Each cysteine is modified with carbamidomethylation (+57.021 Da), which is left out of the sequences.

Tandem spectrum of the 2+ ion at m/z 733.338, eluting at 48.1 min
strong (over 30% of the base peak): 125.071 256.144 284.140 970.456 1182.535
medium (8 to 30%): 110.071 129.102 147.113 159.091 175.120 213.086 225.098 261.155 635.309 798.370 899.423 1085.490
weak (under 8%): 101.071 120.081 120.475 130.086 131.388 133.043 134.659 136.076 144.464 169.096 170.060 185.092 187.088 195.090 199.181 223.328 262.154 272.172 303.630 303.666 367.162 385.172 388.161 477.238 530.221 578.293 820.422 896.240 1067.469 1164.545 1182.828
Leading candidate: PWPDATYGTGSASR, near certain, 99%
Monoisotopic mass: 1464.6634 Da | Intensity explained: 65% | Cleavages seen: 10 of 13 | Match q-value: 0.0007 | Stretches of unproven order: P1-W2, G10-A12
Peak identities: 1182.535 [y_12+], 256.144 [a_2+], 284.140 [b_2+], 970.456 [y_10+], 159.091 [imm. W], 635.309 [y_7+], 798.370 [y_8+], 213.086 [int(PD)], 899.423 [y_9+], 1085.490 [y_11+], 175.120 [y_1+], 136.076 [imm. Y], 185.092 [int(PD-CO)], 578.293 [y_6+], 477.238 [y_5+], 1164.545 [y_12-H2O+], 385.172 [int(PDAT)], 1067.469 [y_11-H2O+], 262.154 [y_2+]

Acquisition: The study covers Caenorhabditis elegans and Homo sapiens. The sample was digested using trypsin. The instrument was Q Exactive HF, and the fragmentation method was HCD.